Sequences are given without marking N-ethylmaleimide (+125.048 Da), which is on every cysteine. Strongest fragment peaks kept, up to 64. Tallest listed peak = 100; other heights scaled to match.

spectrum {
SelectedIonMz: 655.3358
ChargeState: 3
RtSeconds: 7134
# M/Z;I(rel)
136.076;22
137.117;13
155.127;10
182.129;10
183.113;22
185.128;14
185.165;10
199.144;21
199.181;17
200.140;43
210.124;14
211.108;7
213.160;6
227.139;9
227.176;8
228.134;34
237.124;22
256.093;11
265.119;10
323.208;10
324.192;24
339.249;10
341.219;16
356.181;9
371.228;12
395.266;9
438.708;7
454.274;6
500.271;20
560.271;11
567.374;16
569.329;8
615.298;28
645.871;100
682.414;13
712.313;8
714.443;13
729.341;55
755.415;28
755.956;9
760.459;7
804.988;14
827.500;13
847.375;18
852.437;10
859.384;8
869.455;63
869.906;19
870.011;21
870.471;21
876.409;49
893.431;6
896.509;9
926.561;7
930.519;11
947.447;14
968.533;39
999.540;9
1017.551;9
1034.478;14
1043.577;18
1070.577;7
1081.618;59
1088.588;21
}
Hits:
* K(+8.01)FLGLFSESAFNDESVR(+10.01) - 0.99
PTMs: a heavy SILAC label on K1 and a heavy SILAC label on R17 | Molecular formula: C76[13C]12H132N16[15N]6O28 | Error: +2.5 ppm | Explained intensity: 27% | Backbone bonds with an ion: 10 of 16 | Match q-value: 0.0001 | Measured neutral mass: 1962.986 Da
What each peak is: 185.13: y_1+ | 371.23: y_3+ | 438.71: y_7++ | 500.27: y_4+ | 567.37: b_5+ | 615.30: y_5+ | 712.31: y_6-NH3+ | 714.44: b_6+ | 729.34: y_6+ | 859.38: y_7-NH3+ | 876.41: y_7+ | 930.52: b_8+ | 947.45: y_8+ | 999.54: b_9-H2O+ | 1017.55: b_9+ | 1034.48: y_9+ | 1070.58: b_10-H2O+ | 1088.59: b_10+

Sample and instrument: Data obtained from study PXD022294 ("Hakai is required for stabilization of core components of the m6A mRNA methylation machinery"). This sample is of Drosophila melanogaster origin. Proteins were subjected to digestion with trypsin. Instrument = Q Exactive Plus; fragmentation = HCD.